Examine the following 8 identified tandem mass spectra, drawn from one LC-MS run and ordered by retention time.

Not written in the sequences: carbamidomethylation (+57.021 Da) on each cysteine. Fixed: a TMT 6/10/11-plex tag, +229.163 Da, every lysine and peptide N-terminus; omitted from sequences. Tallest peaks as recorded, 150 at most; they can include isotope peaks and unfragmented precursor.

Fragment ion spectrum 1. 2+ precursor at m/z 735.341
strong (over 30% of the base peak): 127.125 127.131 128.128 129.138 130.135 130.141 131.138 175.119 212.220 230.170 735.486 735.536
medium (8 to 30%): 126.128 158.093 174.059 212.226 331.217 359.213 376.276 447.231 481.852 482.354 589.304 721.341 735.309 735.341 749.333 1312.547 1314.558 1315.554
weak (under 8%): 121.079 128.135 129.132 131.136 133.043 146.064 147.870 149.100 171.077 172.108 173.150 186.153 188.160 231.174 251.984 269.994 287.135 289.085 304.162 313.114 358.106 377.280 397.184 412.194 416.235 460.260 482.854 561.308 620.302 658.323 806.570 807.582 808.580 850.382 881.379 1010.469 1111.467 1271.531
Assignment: ETECTSTQER - 99%
Share of listed intensity explained: 64%
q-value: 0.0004
Peak identities: y1 = 175.119 | y2 = 304.162 | y5 = 620.302 | y6 = 721.341 | y7 = 881.379 | y9 = 1111.467 | b1 = 359.213 | b2 = 460.260 | b3 = 589.304 | b4 = 749.333 | b5 = 850.382 | y1-NH3 = 158.093 | y2-NH3 = 287.135 | a1 = 331.217 | a3 = 561.308 | p++ = 735.341 | imm C(cam) = 133.043 | tag ion = 230.170 | tag reporter = 126.128 | tag reporter = 127.125 | tag reporter = 127.131 | tag reporter = 128.128 | tag reporter = 128.135 | tag reporter = 129.132 | tag reporter = 129.138 | tag reporter = 130.135 | tag reporter = 130.141 | tag reporter = 131.136 | tag reporter = 131.138 | tag ion M+1 = 231.174

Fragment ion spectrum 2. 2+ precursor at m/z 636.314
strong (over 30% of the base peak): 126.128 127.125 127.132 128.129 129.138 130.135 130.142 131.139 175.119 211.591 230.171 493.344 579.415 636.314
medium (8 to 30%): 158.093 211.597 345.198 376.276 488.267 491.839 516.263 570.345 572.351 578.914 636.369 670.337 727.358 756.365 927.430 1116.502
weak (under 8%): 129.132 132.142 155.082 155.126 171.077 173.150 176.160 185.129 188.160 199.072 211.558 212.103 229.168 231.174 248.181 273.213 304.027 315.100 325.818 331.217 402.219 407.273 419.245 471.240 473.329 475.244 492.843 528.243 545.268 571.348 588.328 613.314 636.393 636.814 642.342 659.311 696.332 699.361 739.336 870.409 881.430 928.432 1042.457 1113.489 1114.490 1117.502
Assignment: DGNPGGPGSER - 99%
Share of listed intensity explained: 64%
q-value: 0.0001
Peak identities: y1 = 175.119 | y5 = 545.268 | y7 = 659.311 | y8 = 756.365 | y9 = 870.409 | y10 = 927.430 | b1 = 345.198 | b2 = 402.219 | b3 = 516.263 | b4 = 613.314 | b5 = 670.337 | b6 = 727.358 | b8 = 881.430 | y1-NH3 = 158.093 | y5-NH3 = 528.243 | y8-NH3 = 739.336 | a3 = 488.267 | a5 = 642.342 | a6 = 699.361 | p++ = 636.314 | int PGG = 212.103 | tag ion = 230.171 | tag reporter = 126.128 | tag reporter = 127.125 | tag reporter = 127.132 | tag reporter = 128.129 | tag reporter = 129.132 | tag reporter = 129.138 | tag reporter = 130.135 | tag reporter = 130.142 | tag reporter = 131.139 | tag reporter M+1 = 132.142 | tag ion M+1 = 231.174 | p++ M+1 = 636.814 | y10 M+1 = 928.432

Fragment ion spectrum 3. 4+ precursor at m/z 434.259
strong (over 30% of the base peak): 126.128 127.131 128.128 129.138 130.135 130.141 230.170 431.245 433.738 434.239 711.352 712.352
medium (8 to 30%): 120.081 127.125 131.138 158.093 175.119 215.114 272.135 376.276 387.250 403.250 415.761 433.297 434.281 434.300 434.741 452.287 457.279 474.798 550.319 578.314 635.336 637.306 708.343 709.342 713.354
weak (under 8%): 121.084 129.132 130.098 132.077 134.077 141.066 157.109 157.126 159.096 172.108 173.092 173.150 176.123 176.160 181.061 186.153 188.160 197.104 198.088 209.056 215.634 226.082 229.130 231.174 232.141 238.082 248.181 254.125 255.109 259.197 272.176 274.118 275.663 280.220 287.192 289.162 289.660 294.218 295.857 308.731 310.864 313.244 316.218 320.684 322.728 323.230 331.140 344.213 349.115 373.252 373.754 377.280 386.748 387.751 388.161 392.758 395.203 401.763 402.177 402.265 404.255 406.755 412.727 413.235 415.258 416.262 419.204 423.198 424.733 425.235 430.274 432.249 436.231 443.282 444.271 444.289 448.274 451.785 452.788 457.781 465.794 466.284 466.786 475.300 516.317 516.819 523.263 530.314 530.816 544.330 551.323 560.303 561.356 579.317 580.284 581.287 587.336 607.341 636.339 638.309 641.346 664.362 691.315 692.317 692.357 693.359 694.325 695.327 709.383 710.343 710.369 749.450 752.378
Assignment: KGEGTQNQGK - 90%
Share of listed intensity explained: 40%
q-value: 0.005
Peak identities: y1 = 376.276 | y3 = 561.356 | b1++ = 294.218 | b2++ = 322.728 | b3++ = 387.250 | b4++ = 415.761 | b5++ = 466.284 | b6++ = 530.314 | b7++ = 587.336 | y3-NH3 = 544.330 | b4-H2O++ = 406.755 | b5-H2O++ = 457.279 | tag ion = 230.170 | tag reporter = 126.128 | tag reporter = 127.125 | tag reporter = 127.131 | tag reporter = 128.128 | tag reporter = 129.132 | tag reporter = 129.138 | tag reporter = 130.135 | tag reporter = 130.141 | tag reporter = 131.138 | tag ion M+1 = 231.174 | b2++ M+1 = 323.230 | y1 M+1 = 377.280 | b3++ M+1 = 387.751 | b4++ M+1 = 416.262 | b5-H2O++ M+1 = 457.781 | b5++ M+1 = 466.786 | b6++ M+1 = 530.816

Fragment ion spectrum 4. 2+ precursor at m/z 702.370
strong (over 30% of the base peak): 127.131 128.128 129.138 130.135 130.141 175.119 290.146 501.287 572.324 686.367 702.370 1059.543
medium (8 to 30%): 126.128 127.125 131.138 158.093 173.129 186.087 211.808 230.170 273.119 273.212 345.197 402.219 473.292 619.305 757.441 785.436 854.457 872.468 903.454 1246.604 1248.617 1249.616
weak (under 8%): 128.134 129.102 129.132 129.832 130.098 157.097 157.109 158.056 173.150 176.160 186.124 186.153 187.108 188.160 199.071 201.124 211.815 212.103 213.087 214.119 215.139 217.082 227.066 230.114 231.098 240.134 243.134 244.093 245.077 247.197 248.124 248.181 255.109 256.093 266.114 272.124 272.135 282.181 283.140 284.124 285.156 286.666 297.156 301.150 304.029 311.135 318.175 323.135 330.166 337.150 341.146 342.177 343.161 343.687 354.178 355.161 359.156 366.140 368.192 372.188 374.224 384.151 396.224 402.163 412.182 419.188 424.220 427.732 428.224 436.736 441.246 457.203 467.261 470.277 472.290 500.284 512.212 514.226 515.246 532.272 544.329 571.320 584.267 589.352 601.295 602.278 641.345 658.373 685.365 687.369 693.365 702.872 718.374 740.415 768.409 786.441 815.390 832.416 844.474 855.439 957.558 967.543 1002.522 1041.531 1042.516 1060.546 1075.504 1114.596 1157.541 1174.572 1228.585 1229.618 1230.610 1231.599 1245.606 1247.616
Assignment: DGVANVSIEDR - 99%
Share of listed intensity explained: 84%
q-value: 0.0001
Peak identities: y1 = 175.119 | y2 = 290.146 | y3 = 419.188 | y4 = 532.272 | y5 = 619.305 | y6 = 718.374 | y7 = 832.416 | y8 = 903.454 | y9 = 1002.522 | y10 = 1059.543 | b1 = 345.197 | b2 = 402.219 | b3 = 501.287 | b4 = 572.324 | b5 = 686.367 | b6 = 785.436 | b7 = 872.468 | b9 = 1114.596 | b10 = 1229.618 | y1-H2O = 157.109 | y1-NH3 = 158.093 | y2-H2O = 272.135 | y2-NH3 = 273.119 | y3-NH3 = 402.163 | y4-NH3 = 515.246 | y5-H2O = 601.295 | y5-NH3 = 602.278 | y5-H2O++ = 301.150 | y7-NH3 = 815.390 | y10-H2O = 1041.531 | y10-NH3 = 1042.516 | b6-NH3 = 768.409 | b7-H2O = 854.457 | b7-NH3 = 855.439 | b8-H2O = 967.543 | a2 = 374.224 | a3 = 473.292 | a4 = 544.329 | a5 = 658.373 | a6 = 757.441 | a7 = 844.474 | p-H2O++ = 693.365 | p++ = 702.370 | int GV-CO = 129.102 | int GV = 157.097 | int SI-CO = 173.129 | int AN = 186.087 | int NV-CO = 186.124 | int VS = 187.108 | int SI = 201.124 | int NV = 214.119 | int IE-CO = 215.139 | int ED-CO = 217.082 | int ED-H2O = 227.066 | int IE = 243.134 | int ED = 245.077 | int VAN = 285.156 | int SIE = 330.166 | int GVAN = 342.177 | int ANVS = 372.188 | tag ion = 230.170 | tag reporter = 126.128 | tag reporter = 127.125 | tag reporter = 127.131 | tag reporter = 128.128 | tag reporter = 128.134 | tag reporter = 129.132 | tag reporter = 129.138 | tag reporter = 130.135 | tag reporter = 130.141 | tag reporter = 131.138 | b5 M+1 = 687.369 | p++ M+1 = 702.872 | b6 M+1 = 786.441 | y10 M+1 = 1060.546

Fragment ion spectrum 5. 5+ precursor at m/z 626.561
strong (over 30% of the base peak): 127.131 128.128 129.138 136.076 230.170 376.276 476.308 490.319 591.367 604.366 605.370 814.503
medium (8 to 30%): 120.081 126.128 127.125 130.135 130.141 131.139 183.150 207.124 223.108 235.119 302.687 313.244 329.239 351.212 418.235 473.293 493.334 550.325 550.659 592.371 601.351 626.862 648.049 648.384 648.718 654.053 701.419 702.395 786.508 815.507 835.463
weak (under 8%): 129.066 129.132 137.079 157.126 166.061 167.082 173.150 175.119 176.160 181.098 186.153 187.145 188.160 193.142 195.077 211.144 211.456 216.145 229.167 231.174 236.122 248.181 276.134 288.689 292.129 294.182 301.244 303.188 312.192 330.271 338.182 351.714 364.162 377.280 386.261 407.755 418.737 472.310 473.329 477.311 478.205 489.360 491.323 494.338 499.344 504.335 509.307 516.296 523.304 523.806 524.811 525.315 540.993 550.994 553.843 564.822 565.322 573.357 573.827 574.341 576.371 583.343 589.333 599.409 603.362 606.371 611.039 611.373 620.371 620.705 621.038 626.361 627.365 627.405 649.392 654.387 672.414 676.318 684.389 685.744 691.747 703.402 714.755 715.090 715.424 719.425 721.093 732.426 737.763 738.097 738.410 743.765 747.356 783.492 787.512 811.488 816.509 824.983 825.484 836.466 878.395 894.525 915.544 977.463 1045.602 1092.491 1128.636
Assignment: VFQPLPHENKPLTLSSYQTNK - 99%
Share of listed intensity explained: 77%
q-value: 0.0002
Peak identities: y1 = 376.276 | y2 = 490.319 | y3 = 591.367 | y4 = 719.425 | b1 = 329.239 | b2 = 476.308 | b3 = 604.366 | b4 = 701.419 | b5 = 814.503 | b7++ = 524.811 | b8++ = 589.333 | b10++ = 824.983 | b10+++ = 550.325 | b12+++ = 620.371 | b13+++ = 654.053 | b14+++ = 691.747 | y2-H2O = 472.310 | y2-NH3 = 473.293 | y3-H2O = 573.357 | y3-NH3 = 574.341 | y4-NH3 = 702.395 | y4-H2O++ = 351.212 | b4-NH3 = 684.389 | b6-NH3 = 894.525 | b7-NH3++ = 516.296 | a1 = 301.244 | a3 = 576.371 | a5 = 786.508 | int PL-CO = 183.150 | int PH-CO = 207.124 | int PL = 211.144 | int PH = 235.119 | int FQ = 276.134 | int YQ = 292.129 | int PLT-H2O = 294.182 | int PLT = 312.192 | int PHE = 364.162 | int PHEN = 478.205 | int ENK-H2O = 583.343 | int ENK = 601.351 | int HENK = 738.410 | int PHENK = 835.463 | imm F = 120.081 | imm Y = 136.076 | tag ion = 230.170 | tag reporter = 126.128 | tag reporter = 127.125 | tag reporter = 127.131 | tag reporter = 128.128 | tag reporter = 129.132 | tag reporter = 129.138 | tag reporter = 130.135 | tag reporter = 130.141 | tag reporter = 131.139 | imm Y M+1 = 137.079 | tag ion M+1 = 231.174 | int PH M+1 = 236.122 | y4-H2O++ M+1 = 351.714 | y1 M+1 = 377.280 | b2 M+1 = 477.311 | y2 M+1 = 491.323 | b7++ M+1 = 525.315 | b10+++ M+1 = 550.659 | b10+++ M+2 = 550.994 | y3 M+1 = 592.371 | b3 M+1 = 605.370 | b3 M+2 = 606.371 | b12+++ M+1 = 620.705 | b12+++ M+2 = 621.038 | b13+++ M+1 = 654.387 | y4-NH3 M+1 = 703.402 | a5 M+1 = 787.512 | b5 M+1 = 815.507 | b5 M+2 = 816.509 | b10++ M+1 = 825.484 | int PHENK M+1 = 836.466

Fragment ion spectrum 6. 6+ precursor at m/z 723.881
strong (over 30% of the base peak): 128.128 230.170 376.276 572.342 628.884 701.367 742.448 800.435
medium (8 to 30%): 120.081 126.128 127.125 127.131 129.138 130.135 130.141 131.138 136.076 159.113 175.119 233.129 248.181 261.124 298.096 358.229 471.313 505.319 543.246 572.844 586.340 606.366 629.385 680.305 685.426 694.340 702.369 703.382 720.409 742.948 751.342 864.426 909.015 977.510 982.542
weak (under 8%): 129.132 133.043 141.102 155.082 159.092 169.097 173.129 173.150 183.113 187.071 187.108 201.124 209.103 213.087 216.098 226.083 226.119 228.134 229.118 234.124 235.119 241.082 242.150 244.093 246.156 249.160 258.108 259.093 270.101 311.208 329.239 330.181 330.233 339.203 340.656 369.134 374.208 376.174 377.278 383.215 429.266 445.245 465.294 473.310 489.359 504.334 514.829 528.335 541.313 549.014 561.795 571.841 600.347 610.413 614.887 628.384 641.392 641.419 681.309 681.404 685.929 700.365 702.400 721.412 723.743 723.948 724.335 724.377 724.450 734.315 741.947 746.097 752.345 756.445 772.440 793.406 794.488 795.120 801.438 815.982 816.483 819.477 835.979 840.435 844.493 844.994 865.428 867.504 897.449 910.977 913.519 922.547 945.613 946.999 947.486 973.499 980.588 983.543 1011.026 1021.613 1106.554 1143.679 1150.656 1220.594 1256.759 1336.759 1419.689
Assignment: QIDDVLSVASVRPAVLQVECHPYLAQNELIAHCHAR - 90%
Share of listed intensity explained: 47%
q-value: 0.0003
Peak identities: y1 = 175.119 | y2 = 246.156 | y3 = 383.215 | y4 = 543.246 | y5 = 680.305 | y5++ = 340.656 | y6 = 751.342 | y6++ = 376.174 | y7 = 864.426 | y8 = 977.510 | y9 = 1106.554 | y10 = 1220.594 | y12 = 1419.689 | b1 = 358.229 | b2 = 471.313 | b3 = 586.340 | b4 = 701.367 | b5 = 800.435 | b6 = 913.519 | y6-NH3 = 734.315 | b7-H2O = 982.542 | a1 = 330.233 | a5 = 772.440 | int AHC = 369.134 | int PYL = 374.208 | int PYLA = 445.245 | imm C(cam) = 133.043 | imm Y = 136.076 | tag ion = 230.170 | tag reporter = 126.128 | tag reporter = 127.125 | tag reporter = 127.131 | tag reporter = 128.128 | tag reporter = 129.132 | tag reporter = 129.138 | tag reporter = 130.135 | tag reporter = 130.141 | tag reporter = 131.138 | y5 M+1 = 681.309 | b4 M+1 = 702.369 | y6 M+1 = 752.345 | b5 M+1 = 801.438 | y7 M+1 = 865.428 | b7-H2O M+1 = 983.543

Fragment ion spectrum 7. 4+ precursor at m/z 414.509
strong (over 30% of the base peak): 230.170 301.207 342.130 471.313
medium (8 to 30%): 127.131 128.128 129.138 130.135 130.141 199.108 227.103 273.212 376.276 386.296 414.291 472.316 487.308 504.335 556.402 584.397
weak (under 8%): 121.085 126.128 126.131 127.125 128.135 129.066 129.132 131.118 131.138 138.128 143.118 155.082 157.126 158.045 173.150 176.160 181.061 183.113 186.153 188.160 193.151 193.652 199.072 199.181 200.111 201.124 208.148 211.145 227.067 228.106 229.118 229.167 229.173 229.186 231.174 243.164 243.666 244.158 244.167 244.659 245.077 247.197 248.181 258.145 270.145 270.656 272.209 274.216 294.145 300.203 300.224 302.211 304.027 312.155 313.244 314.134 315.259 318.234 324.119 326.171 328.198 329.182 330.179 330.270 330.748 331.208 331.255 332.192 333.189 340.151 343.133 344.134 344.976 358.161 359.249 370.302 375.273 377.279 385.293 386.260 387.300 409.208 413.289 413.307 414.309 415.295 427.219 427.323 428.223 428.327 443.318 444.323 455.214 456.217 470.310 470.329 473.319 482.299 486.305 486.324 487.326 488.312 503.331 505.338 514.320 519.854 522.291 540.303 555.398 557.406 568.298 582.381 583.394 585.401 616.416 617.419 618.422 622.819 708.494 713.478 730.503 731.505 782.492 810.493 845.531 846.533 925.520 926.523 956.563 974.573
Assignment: AIGLPEDLIQK - 99%
Share of listed intensity explained: 86%
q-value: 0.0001
Peak identities: y1 = 376.276 | y2 = 504.335 | y3 = 617.419 | y4 = 730.503 | y5 = 845.531 | y6 = 974.573 | b1 = 301.207 | b3 = 471.313 | b4 = 584.397 | b6 = 810.493 | b7 = 925.520 | y1-NH3 = 359.249 | y2-H2O = 486.324 | y2-NH3 = 487.308 | y2-NH3++ = 244.158 | y4-NH3 = 713.478 | y6-H2O = 956.563 | a1 = 273.212 | a2 = 386.296 | a3 = 443.318 | a4 = 556.402 | int PE-CO = 199.108 | int DL-CO = 201.124 | int LP = 211.145 | int ED-H2O = 227.067 | int PE = 227.103 | int DL = 229.118 | int ED = 245.077 | int PED-H2O = 324.119 | int EDL-H2O = 340.151 | int PED = 342.130 | int EDL = 358.161 | int LPED = 455.214 | int PEDLI = 568.298 | tag ion = 230.170 | tag reporter = 126.128 | tag reporter = 126.131 | tag reporter = 127.125 | tag reporter = 127.131 | tag reporter = 128.128 | tag reporter = 128.135 | tag reporter = 129.132 | tag reporter = 129.138 | tag reporter = 130.135 | tag reporter = 130.141 | tag reporter = 131.138 | int PE-CO M+1 = 200.111 | int PE M+1 = 228.106 | tag ion M+1 = 231.174 | y2-NH3++ M+1 = 244.659 | a1 M+1 = 274.216 | b1 M+1 = 302.211 | int PED M+1 = 343.133 | int PED M+2 = 344.134 | y1 M+1 = 377.279 | a2 M+1 = 387.300 | a3 M+1 = 444.323 | int LPED M+1 = 456.217 | b3 M+1 = 472.316 | b3 M+2 = 473.319 | y2-H2O M+1 = 487.326 | y2-NH3 M+1 = 488.312 | y2 M+1 = 505.338 | a4 M+1 = 557.406 | b4 M+1 = 585.401 | y3 M+1 = 618.422 | y4 M+1 = 731.505 | y5 M+1 = 846.533 | b7 M+1 = 926.523

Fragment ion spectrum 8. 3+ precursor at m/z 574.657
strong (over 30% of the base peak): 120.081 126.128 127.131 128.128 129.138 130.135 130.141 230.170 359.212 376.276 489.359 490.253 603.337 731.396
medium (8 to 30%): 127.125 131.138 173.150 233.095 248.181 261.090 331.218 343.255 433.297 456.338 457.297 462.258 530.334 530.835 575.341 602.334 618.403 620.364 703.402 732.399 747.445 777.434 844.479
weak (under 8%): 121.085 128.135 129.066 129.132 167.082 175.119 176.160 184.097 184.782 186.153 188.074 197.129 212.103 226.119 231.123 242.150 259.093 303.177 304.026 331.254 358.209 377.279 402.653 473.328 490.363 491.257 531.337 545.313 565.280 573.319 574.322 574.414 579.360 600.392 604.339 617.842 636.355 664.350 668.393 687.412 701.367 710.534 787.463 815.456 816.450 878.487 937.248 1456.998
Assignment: EMLQIMEEIK - 99%
Share of listed intensity explained: 75%
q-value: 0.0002
Peak identities: y1 = 376.276 | y2 = 489.359 | y3 = 618.403 | y4 = 747.445 | y5 = 878.487 | b1 = 359.212 | b2 = 490.253 | b3 = 603.337 | b4 = 731.396 | b5 = 844.479 | y3-H2O = 600.392 | a1 = 331.218 | a2 = 462.258 | a4 = 703.402 | int ME-CO = 233.095 | int LQ = 242.150 | int EE = 259.093 | int ME = 261.090 | tag ion = 230.170 | tag reporter = 126.128 | tag reporter = 127.125 | tag reporter = 127.131 | tag reporter = 128.128 | tag reporter = 128.135 | tag reporter = 129.132 | tag reporter = 129.138 | tag reporter = 130.135 | tag reporter = 130.141 | tag reporter = 131.138 | y1 M+1 = 377.279 | y2 M+1 = 490.363 | b2 M+1 = 491.257 | b3 M+1 = 604.339 | b4 M+1 = 732.399

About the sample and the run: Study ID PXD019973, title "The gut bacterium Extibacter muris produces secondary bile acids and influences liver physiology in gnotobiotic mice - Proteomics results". The biological source of the sample is Mus musculus. Liver lysed in urea/CHAPS buffer, desalted, TMT-10-plex labelled; nano-UPLC (C18, 150 min gradient) on Q Exactive HF; search against mouse UniProt in ProteomeDiscoverer 2.2. For digestion, trypsin was used. MS/MS acquired on Q Exactive HF.